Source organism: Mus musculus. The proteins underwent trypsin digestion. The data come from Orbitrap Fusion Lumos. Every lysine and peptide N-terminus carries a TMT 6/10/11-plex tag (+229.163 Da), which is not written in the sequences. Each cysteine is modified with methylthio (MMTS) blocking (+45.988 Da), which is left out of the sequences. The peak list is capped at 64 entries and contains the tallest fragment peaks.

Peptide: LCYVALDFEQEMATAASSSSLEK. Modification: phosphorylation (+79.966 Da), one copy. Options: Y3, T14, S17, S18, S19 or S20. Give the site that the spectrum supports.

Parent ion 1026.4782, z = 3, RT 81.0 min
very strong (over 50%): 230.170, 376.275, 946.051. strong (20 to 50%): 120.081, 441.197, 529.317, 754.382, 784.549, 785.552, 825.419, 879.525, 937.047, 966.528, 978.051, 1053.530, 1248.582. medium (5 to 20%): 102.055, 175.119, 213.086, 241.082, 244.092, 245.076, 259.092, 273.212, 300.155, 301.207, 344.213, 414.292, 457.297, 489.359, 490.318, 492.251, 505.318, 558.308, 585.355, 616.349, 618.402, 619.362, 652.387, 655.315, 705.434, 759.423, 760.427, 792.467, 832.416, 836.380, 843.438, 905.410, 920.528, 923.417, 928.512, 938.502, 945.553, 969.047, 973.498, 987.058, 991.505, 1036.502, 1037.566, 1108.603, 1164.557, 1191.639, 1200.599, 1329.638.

y7 at 966.528, y8 at 1037.566 and y9 at 1108.603 will fit T14 but will not fit S17. Modification at T14 explains y7 at 966.528, y8 at 1037.566 and y9 at 1108.603; modification at S18 does not. The observation of y5 at 792.467, y7 at 966.528 and y8 at 1037.566 is consistent with T14 and inconsistent with S19. The modified residue is T14: LCYVALDFEQEMAT[Phospho]AASSSSLEK.

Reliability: 99%
Assigned peaks: immonium E = 102.055; immonium F = 120.081; cleaved tag = 230.170; int ALD = 300.155; y4-18^2 = 344.213; y1 = 376.275; b2 = 492.251; y2 = 505.318; y3 = 618.402; b3 = 655.315; y4 = 705.434; b4 = 754.382; y5 = 792.467; b5 = 825.419; b6 = 938.502; y7 = 966.528; y8 = 1037.566; b7 = 1053.530; y9 = 1108.603; y10-98 = 1191.639; b8 = 1200.599; b9 = 1329.638